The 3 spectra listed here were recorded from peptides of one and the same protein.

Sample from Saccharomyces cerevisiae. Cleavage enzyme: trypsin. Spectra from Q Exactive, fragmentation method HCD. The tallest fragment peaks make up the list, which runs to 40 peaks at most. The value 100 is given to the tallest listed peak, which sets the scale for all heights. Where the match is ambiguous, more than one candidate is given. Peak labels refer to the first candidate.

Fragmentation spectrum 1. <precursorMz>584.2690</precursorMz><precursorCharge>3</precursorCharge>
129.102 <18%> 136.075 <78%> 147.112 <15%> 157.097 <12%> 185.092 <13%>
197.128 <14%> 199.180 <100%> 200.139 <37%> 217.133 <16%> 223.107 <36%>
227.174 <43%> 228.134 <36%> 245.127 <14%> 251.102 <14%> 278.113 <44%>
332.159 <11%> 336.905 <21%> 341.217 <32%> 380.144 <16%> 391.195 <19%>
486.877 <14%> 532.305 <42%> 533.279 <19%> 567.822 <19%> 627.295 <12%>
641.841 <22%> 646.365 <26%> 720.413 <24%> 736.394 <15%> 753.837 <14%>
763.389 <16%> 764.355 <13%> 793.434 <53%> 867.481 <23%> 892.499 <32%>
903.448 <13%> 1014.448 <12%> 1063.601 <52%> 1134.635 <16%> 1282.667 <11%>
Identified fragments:
| m/z | ion |
|---|---|
| 147.112 | y1 |
| 627.295 | y4 |
| 764.355 | y5 |
| 1014.448 | y7 |
| 753.837 | y11++ |
| 245.127 | b2 |
| 332.159 | b3 |
| 129.102 | y1-H2O |
| 217.133 | a2 |
| 136.075 | immonium Y |
Proposed peptide: FPSYELSYHWFM(ox)K
Probability correct: 98%
Likely also present: LLNLYAPVFHPTPLR (3+), giving b2 227.174, b3 341.217, y6 720.413, y7 867.481, y9 1063.601, y10 1134.635

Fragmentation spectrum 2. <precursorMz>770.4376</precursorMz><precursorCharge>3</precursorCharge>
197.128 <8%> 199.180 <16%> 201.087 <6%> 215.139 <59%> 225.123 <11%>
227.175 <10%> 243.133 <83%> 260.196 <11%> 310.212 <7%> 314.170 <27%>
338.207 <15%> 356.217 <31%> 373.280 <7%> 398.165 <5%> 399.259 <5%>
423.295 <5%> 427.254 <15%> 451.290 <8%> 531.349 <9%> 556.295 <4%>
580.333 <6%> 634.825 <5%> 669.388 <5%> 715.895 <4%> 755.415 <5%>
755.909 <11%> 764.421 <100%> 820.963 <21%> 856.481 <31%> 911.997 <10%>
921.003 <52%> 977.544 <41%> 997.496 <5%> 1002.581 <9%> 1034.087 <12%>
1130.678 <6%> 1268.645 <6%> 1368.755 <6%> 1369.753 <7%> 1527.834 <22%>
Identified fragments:
| m/z | ion |
|---|---|
| 260.196 | y2 |
| 373.280 | y3 |
| 531.349 | y5 |
| 1002.581 | y9 |
| 1130.678 | y10 |
| 715.895 | y13++ |
| 1527.834 | y14 |
| 764.421 | y14++ |
| 820.963 | y15++ |
| 856.481 | y16++ |
| 921.003 | y17++ |
| 977.544 | y18++ |
| 1034.087 | y19++ |
| 243.133 | b2 |
| 356.217 | b3 |
| 755.415 | y14-H2O++ |
| 755.909 | y14-NH3++ |
| 911.997 | y17-H2O++ |
| 225.123 | b2-H2O |
| 338.207 | b3-H2O |
| 451.290 | b4-H2O |
| 580.333 | b5-H2O |
| 215.139 | a2 |
| 199.180 | internal-LI-CO |
| 201.087 | internal-EA |
| 227.175 | internal-LI |
| 314.170 | internal-IEA |
| 398.165 | internal-PNGE |
| 427.254 | internal-IIEA |
Proposed peptide: ELIIEALPNGEKTEQISALLK
Probability correct: 99%

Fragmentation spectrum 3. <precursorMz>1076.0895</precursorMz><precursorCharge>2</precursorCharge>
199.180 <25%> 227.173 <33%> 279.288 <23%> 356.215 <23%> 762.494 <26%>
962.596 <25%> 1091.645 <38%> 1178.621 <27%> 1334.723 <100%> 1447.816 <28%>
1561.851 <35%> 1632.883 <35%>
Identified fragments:
| m/z | ion |
|---|---|
| 762.494 | y6 |
| 962.596 | y8 |
| 1091.645 | y9 |
| 1334.723 | y11 |
| 1447.816 | y12 |
| 1561.851 | y13 |
| 1632.883 | y14 |
| 227.173 | b2 |
| 356.215 | b3 |
| 199.180 | a2 |
Proposed peptide: ILEYANLNEESIFLTLIR
Probability correct: 99%

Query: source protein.
N-terminal acetyltransferase B complex subunit MDM20 (MDM20, Q12387).

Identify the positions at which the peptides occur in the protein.
FPSYELSYHWFMK (105-117), ILEYANLNEESIFLTLIR (607-624), ELIIEALPNGEKTEQISALLK (625-645).

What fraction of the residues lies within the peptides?
52 of 796 amino acid residues (7%).